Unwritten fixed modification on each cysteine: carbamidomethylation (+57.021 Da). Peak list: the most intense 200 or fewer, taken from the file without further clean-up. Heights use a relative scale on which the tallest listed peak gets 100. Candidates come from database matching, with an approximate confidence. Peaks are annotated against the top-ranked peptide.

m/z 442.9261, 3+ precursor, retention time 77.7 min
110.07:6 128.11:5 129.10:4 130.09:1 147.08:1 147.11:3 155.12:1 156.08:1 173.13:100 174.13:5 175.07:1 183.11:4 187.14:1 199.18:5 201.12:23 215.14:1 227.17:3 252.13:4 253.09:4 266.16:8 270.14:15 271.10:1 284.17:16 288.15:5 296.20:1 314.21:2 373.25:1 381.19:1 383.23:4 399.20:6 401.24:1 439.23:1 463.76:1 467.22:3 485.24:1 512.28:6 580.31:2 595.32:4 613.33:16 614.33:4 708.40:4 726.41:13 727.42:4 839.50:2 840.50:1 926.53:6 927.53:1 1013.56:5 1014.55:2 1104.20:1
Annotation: 147.11 y1 | 284.17 y2 | 399.20 y3 | 512.28 y4 | 613.33 y5 | 726.41 y6 | 839.50 y7 | 926.53 y8 | 463.76 y8 2+ | 1013.56 y9 | 201.12 b2 | 314.21 b3 | 401.24 b4 | 129.10 y1-H2O | 130.09 y1-NH3 | 266.16 y2-H2O | 381.19 y3-H2O | 595.32 y5-H2O | 708.40 y6-H2O | 183.11 b2-H2O | 296.20 b3-H2O | 383.23 b4-H2O | 173.13 a2 | 373.25 a4 | 147.08 int. SS-CO | 175.07 int. SS | 187.14 int. LT-CO | 199.18 int. LL-CO | 215.14 int. LT | 227.17 int. LL | 253.09 int. DH | 270.14 int. LSS-H2O | 288.15 int. LSS | 467.22 int. TLDH | 110.07 imm(H) | 174.13 a2 M+1 | 614.33 y5 M+1 | 727.42 y6 M+1 | 840.50 y7 M+1 | 927.53 y8 M+1
Ranking:
1) SLLSSLLTLDHK - 0.99
Formula: C59H103N15O19
Monoisotopic mass: 1325.7555 Da
Mass error: +0.8 ppm
Explained intensity: 94%
Bond coverage: 10 of 11
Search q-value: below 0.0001

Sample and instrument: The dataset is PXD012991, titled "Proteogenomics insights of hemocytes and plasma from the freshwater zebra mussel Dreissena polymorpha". Organism(s): Dreissena polymorpha. The enzyme used for digestion was trypsin. The mass spectrometer was Q Exactive.